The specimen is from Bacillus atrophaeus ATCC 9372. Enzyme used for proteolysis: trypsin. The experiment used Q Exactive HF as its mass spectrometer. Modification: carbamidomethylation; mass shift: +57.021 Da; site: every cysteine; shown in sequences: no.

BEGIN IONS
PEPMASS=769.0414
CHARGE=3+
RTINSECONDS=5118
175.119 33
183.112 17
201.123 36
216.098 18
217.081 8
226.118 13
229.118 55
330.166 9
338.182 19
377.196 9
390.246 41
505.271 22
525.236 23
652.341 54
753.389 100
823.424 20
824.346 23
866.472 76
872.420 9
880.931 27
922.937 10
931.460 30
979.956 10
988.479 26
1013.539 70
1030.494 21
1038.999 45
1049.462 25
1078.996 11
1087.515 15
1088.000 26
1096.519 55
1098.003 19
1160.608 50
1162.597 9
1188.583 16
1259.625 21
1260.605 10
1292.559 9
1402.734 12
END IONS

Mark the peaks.
y_1 at 175.119; y_3 at 390.246; y_4 at 505.271; y_5 at 652.341; y_6 at 753.389; y_6++ at 377.196; y_7 at 866.472; y_8 at 1013.539; y_9 at 1160.608; y_11 at 1402.734; y_13++ at 823.424; y_14++ at 880.931; y_15++ at 931.460; y_16++ at 988.479; y_17++ at 1038.999; y_18++ at 1096.519; b_2 at 229.118; b_3 at 330.166; b_11 at 1292.559; y_14-NH3++ at 872.420; y_15-NH3++ at 922.937; y_16-NH3++ at 979.956; y_17-NH3++ at 1030.494; y_18-H2O++ at 1087.515; y_18-NH3++ at 1088.000; a_2 at 201.123; internal-TN at 216.098; internal-DT at 217.081

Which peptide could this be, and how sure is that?
* IDTNTDNENKFFLTFDSKR | 99%

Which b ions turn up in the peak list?
b2, b3 and b11.

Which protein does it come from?
Cytochrome c oxidase subunit 2 (BATR1942_05220, A0ABM5LVZ4), residues 187 to 205.

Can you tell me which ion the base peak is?
m/z 753.389 is assigned as y_6, that is, the last 6 residues (TFDSKR), charge 1+.

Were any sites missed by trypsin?
2 missed: after K10 and K18.